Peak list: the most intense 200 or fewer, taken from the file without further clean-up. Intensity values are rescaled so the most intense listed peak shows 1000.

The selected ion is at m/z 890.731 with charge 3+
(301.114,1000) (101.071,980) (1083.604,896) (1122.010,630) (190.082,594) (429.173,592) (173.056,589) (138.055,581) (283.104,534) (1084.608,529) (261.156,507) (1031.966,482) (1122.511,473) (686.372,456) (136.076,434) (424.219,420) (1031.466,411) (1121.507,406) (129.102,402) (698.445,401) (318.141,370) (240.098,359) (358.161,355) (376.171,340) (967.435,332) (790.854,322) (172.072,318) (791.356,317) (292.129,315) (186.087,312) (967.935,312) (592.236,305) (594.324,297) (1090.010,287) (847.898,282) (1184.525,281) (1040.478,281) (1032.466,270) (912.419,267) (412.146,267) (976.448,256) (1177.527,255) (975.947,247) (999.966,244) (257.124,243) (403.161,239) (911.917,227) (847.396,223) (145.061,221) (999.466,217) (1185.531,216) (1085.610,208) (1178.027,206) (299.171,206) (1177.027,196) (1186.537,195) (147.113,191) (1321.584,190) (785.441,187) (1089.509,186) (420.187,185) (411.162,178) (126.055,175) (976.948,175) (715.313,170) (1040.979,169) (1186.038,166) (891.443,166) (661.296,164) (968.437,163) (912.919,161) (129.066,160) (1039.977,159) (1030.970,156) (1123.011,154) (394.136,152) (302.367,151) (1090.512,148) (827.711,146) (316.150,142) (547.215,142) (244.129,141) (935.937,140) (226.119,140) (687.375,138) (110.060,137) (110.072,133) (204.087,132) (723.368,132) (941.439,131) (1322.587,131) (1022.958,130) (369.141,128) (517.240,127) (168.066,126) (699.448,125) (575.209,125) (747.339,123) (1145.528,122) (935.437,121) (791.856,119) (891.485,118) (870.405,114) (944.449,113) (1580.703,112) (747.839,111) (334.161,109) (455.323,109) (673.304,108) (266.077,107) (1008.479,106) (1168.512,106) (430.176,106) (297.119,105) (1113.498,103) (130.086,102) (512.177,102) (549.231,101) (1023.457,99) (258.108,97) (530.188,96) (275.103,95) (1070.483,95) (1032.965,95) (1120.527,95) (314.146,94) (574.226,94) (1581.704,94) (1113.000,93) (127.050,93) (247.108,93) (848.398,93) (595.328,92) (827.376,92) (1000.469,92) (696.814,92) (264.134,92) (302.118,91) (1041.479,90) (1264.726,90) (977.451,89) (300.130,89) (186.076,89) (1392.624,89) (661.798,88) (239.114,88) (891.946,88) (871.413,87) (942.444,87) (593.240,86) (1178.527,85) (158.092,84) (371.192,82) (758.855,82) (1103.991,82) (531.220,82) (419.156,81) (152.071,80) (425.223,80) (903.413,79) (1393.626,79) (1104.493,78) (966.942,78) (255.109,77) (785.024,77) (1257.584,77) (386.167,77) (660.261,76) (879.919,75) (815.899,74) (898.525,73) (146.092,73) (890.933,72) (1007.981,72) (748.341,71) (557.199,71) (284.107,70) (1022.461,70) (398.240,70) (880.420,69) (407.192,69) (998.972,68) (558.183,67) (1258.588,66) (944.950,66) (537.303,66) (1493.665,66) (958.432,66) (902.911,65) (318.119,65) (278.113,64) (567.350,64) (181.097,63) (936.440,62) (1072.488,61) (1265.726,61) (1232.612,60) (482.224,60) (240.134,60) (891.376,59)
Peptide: DGQQYQQELSTAHNEAM(ox)EGLYNK (high, 99%)
PTMs: oxidation on M17
Elemental formula: C111H168N32O43S
Intensity explained: 63%
Bonds covered: 21 of 22
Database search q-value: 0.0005
Measured neutral mass: 2669.171 Da
Annotation: y1+ = 147.113, y2+ = 261.156, y3+ = 424.219, y4+ = 537.303, y5+ = 594.324, y6+ = 723.368, y7+ = 870.405, y8+ = 941.439, y9+ = 1070.483, y10+ = 1184.525, y11+ = 1321.584, y11++ = 661.296, y12+ = 1392.624, y12++ = 696.814, y13+ = 1493.665, y13++ = 747.339, y14+ = 1580.703, y14++ = 790.854, y15++ = 847.396, y16++ = 911.917, y17++ = 975.947, y18++ = 1039.977, y19++ = 1121.507, b2+ = 173.056, b3+ = 301.114, b4+ = 429.173, b5+ = 592.236, y1-H2O+ = 129.102, y1-NH3+ = 130.086, y2-NH3+ = 244.129, y3-NH3+ = 407.192, y10-CH4SO+ = 1120.527, y11-CH4SO+ = 1257.584, y14-CH4SO++ = 758.855, y16-CH4SO++ = 879.919, y16-H2O++ = 902.911, y17-H2O++ = 966.942, y17-NH3++ = 967.435, y18-CH4SO++ = 1007.981, y18-H2O++ = 1030.970, y18-NH3++ = 1031.466, y19-CH4SO++ = 1089.509, y19-NH3++ = 1113.000, y20-NH3++ = 1177.027, b3-H2O+ = 283.104, b4-H2O+ = 411.162, b4-NH3+ = 412.146, b5-H2O+ = 574.226, b5-NH3+ = 575.209, a2+ = 145.061, int(GQ-CO) = 158.092, int(GQ) = 186.087, int(QE-H2O) = 240.098, int(QQ) = 257.124, int(QE) = 258.108, int(QY-CO) = 264.134, int(YN) = 278.113, int(QY) = 292.129, int(GQQ) = 314.146, int(QEL) = 371.192, int(QQE) = 386.167, int(QQY) = 420.187, int(YQQE) = 549.231, imm Q = 101.071, imm H = 110.072, imm Y = 136.076, b3-H2O+ isotope = 284.107, b3+ isotope = 302.118, y3+ isotope = 425.223, b4+ isotope = 430.176, b5+ isotope = 593.240, y5+ isotope = 595.328, y11++ isotope = 661.798, y13++ isotope = 747.839, y13++ 2nd isotope = 748.341, y14++ isotope = 791.356, y14++ 2nd isotope = 791.856, y15++ isotope = 847.898, y15++ 2nd isotope = 848.398, y7+ isotope = 871.413, y16-CH4SO++ isotope = 880.420, y16-H2O++ isotope = 903.413, y16++ isotope = 912.419, y16++ 2nd isotope = 912.919, y8+ isotope = 942.444, y17-NH3++ isotope = 967.935, y17-NH3++ 2nd isotope = 968.437, y17++ isotope = 976.448, y17++ 2nd isotope = 976.948, y17++ 3rd isotope = 977.451, y18-CH4SO++ isotope = 1008.479, y18-NH3++ isotope = 1031.966, y18-NH3++ 2nd isotope = 1032.466, y18-NH3++ 3rd isotope = 1032.965, y18++ isotope = 1040.478, y18++ 2nd isotope = 1040.979, y18++ 3rd isotope = 1041.479, y19-CH4SO++ isotope = 1090.010, y19-CH4SO++ 2nd isotope = 1090.512, y19-NH3++ isotope = 1113.498, y19++ isotope = 1122.010, y19++ 2nd isotope = 1122.511, y19++ 3rd isotope = 1123.011, y20-NH3++ isotope = 1177.527, y20-NH3++ 2nd isotope = 1178.027, y20-NH3++ 3rd isotope = 1178.527, y10+ isotope = 1185.531, y10+ 2nd isotope = 1186.537, y11-CH4SO+ isotope = 1258.588, y11+ isotope = 1322.587, y12+ isotope = 1393.626, y14+ isotope = 1581.704

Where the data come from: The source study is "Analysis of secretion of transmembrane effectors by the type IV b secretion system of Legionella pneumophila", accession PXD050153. This sample is of Legionella pneumophila origin. The protein sample was treated with trypsin for digestion. Spectra were recorded on Q Exactive using HCD fragmentation.